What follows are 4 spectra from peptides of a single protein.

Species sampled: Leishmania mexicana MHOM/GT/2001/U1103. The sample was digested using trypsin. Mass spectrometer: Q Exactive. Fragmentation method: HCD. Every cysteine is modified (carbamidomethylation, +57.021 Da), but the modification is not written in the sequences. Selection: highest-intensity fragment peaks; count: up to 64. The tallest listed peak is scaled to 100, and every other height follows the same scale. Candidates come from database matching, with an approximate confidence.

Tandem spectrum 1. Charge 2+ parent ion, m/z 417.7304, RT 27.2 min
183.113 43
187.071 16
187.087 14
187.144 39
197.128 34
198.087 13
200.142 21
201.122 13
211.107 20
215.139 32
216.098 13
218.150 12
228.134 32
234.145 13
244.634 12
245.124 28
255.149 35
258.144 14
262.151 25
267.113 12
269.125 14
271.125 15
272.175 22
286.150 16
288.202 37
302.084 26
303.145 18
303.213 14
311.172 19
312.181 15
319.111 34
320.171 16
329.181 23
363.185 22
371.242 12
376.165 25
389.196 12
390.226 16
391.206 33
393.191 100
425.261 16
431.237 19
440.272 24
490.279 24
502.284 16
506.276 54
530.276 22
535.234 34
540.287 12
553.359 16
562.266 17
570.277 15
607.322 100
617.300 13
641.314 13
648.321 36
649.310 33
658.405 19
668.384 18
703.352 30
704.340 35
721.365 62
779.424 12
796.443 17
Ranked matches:
#1 LNTIMSR, probability 0.99
Ion assignments:
a2 200.142
b2-NH3 211.107
b2 228.134
y4-H2O++ 244.634
y2-NH3 245.124
y2 262.151
b3-H2O 311.172
b3 329.181
y3-NH3 376.165
y3 393.191
y4 506.276
y5 607.322
y6-H2O 703.352
y6-NH3 704.340
y6 721.365

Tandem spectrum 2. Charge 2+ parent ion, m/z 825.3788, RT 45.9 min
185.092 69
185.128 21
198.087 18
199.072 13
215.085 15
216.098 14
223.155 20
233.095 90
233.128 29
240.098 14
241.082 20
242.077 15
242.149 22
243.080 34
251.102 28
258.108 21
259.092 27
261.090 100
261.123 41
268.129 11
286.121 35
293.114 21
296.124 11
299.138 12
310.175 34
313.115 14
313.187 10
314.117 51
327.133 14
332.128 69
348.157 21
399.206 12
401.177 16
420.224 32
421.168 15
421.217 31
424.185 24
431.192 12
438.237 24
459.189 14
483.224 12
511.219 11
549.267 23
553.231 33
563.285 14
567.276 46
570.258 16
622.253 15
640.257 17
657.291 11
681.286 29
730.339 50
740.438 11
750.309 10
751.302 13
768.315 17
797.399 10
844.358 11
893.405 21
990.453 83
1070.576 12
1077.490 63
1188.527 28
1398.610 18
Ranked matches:
#1 EMALQSPYYEQYK, probability 0.99
Ion assignments:
int SP 185.092
int AL 185.128
int QS-H2O 198.087
int QS 216.098
a2 233.095
int PY-CO 233.128
int EQ-H2O 240.098
int LQ 242.149
b2-H2O 243.080
int EQ 258.108
b2 261.090
int PY 261.123
int YE 293.114
int YY-CO 299.138
y2 310.175
int ALQ 313.187
b3-H2O 314.117
int YY 327.133
b3 332.128
int SPY 348.157
y3-H2O 420.224
int PYY 424.185
y3 438.237
int SPYY 511.219
y4-H2O 549.267
int PYYE 553.231
y4 567.276
int PYYEQ 681.286
y5 730.339
y6 893.405
y7 990.453
y8 1077.490
y9-NH3 1188.527

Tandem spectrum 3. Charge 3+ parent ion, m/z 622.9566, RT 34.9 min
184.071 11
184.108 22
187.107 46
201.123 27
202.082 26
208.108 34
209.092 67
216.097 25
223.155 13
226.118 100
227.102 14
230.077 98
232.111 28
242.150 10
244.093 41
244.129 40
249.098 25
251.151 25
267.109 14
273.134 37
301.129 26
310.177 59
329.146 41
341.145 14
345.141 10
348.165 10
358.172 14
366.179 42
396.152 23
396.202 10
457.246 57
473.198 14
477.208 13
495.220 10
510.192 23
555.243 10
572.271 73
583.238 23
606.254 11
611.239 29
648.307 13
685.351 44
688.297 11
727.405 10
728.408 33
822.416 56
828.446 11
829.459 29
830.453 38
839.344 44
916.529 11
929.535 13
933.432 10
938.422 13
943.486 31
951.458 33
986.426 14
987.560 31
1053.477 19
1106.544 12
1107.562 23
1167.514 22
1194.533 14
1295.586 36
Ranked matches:
#1 DKNDVTNEEHIDFYK, probability 0.99
Ion assignments:
b2-H2O 226.118
b2-NH3 227.102
b2 244.129
y2 310.177
int NDV 329.146
b3-NH3 341.145
int TNE 345.141
b3 358.172
int HID 366.179
int EEH 396.152
y3 457.246
b4 473.198
int EHID 495.220
int NEEH 510.192
b5-NH3 555.243
b5 572.271
b10-NH3++ 583.238
y5 685.351
y6 822.416
y7 951.458
y9 1194.533
b11 1295.586

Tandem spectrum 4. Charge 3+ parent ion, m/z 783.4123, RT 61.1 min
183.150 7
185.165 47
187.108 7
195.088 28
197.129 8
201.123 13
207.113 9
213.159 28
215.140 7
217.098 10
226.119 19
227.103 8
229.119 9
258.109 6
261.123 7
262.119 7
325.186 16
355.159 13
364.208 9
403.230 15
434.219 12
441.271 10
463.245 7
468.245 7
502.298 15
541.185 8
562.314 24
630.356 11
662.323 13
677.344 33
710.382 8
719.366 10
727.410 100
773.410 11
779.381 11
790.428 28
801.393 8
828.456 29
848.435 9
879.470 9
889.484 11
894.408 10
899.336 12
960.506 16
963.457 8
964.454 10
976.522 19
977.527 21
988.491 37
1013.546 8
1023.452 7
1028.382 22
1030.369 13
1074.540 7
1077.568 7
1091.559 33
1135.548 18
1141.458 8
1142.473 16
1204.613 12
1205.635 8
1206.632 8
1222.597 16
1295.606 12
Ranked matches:
#1 IVLDVKDTELSFCTPQVVER, probability 0.99
Ion assignments:
a2 185.165
b2 213.159
int PQV 325.186
y6++ 364.208
y3 403.230
b4 441.271
y4 502.298
y5 630.356
y6-NH3 710.382
y6 727.410
y7 828.456
y8 988.491
b9 1013.546
y9 1135.548
y10 1222.597

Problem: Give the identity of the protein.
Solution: Heat shock protein (LMXM_32_2390, E9B478).

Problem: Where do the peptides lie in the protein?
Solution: IVLDVKDTELSFCTPQVVER (172-191), DKNDVTNEEHIDFYK (221-235), EMALQSPYYEQYK (423-435), LNTIMSR (616-622).

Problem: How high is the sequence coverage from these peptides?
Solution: Residues covered: 55; residues in the protein: 634; coverage: 9%.